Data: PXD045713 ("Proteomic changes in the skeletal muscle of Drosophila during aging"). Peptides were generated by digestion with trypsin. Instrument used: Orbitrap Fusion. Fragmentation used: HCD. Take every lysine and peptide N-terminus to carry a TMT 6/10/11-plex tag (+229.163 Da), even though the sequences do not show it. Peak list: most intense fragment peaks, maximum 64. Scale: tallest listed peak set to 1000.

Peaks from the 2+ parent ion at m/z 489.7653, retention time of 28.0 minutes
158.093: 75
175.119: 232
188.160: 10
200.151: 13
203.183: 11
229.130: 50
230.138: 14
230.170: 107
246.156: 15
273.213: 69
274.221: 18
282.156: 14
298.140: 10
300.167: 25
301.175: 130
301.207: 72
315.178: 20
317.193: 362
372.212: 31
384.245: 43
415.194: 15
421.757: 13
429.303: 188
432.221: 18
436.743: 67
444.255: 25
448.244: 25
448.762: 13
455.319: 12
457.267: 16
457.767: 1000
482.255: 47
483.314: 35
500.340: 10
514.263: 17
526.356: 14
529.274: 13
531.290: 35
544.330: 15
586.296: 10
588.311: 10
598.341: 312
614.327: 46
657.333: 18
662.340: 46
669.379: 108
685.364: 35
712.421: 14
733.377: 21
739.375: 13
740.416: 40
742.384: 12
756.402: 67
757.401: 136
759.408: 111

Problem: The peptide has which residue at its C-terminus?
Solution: Arginine, i.e. R.

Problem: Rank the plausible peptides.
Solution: AM[Oxidation]VDAAR, probability 99%

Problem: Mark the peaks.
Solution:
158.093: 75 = y1-NH3
175.119: 232 = y1
188.160: 10 = none
200.151: 13 = none
203.183: 11 = none
229.130: 50 = y2-NH3
230.138: 14 = none
230.170: 107 = cleaved tag
246.156: 15 = y2
273.213: 69 = a1
274.221: 18 = none
282.156: 14 = none
298.140: 10 = none
300.167: 25 = y3-NH3
301.175: 130 = none
301.207: 72 = b1
315.178: 20 = none
317.193: 362 = y3
372.212: 31 = none
384.245: 43 = b2-CH4SO
415.194: 15 = y4-NH3
421.757: 13 = none
429.303: 188 = none
432.221: 18 = y4
436.743: 67 = none
444.255: 25 = none
448.244: 25 = b2
448.762: 13 = none
455.319: 12 = none
457.267: 16 = none
457.767: 1000 = p-CH4SO^2
482.255: 47 = none
483.314: 35 = b3-CH4SO
500.340: 10 = none
514.263: 17 = y5-NH3
526.356: 14 = none
529.274: 13 = none
531.290: 35 = y5
544.330: 15 = none
586.296: 10 = none
588.311: 10 = none
598.341: 312 = b4-CH4SO
614.327: 46 = y6-CH4SO
657.333: 18 = none
662.340: 46 = b4
669.379: 108 = b5-CH4SO
685.364: 35 = none
712.421: 14 = none
733.377: 21 = b5
739.375: 13 = none
740.416: 40 = b6-CH4SO
742.384: 12 = none
756.402: 67 = none
757.401: 136 = none
759.408: 111 = none